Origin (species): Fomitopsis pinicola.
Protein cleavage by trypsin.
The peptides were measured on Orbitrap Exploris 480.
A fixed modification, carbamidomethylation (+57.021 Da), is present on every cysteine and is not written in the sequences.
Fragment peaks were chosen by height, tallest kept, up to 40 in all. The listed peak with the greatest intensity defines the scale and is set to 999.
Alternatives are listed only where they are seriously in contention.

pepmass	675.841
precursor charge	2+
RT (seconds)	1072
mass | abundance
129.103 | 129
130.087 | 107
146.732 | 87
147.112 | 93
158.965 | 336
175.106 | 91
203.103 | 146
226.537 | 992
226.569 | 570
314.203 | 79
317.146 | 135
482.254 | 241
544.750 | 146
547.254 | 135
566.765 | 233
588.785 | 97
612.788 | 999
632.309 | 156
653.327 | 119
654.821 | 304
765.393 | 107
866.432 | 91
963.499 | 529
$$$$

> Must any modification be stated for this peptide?
No, none to report.

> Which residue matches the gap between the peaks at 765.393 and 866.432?
Here the gap is 101.039, a match for threonine (T) with its residue mass of 101.048.

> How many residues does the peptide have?
Residue count: 13.

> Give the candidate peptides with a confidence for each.
TTNAPTSTTESIK 99%

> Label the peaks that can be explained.
129.10 -> y1-H2O | 130.09 -> y1-NH3 | 147.11 -> y1 | 175.11 -> a2 | 203.10 -> b2 | 317.15 -> b3 | 482.25 -> y9++ | 765.39 -> y7 | 866.43 -> y8 | 963.50 -> y9

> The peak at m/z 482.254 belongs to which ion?
The ion y9++ accounts for m/z 482.254: the last 9 residues (PTSTTESIK), charge 2+.

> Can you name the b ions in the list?
b2 and b3.

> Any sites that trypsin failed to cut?
No, none.

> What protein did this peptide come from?
Mitochondrial carrier (FOMPIDRAFT_1022073, S8EFP6, Fomitopsis schrenkii), residues 12 to 24.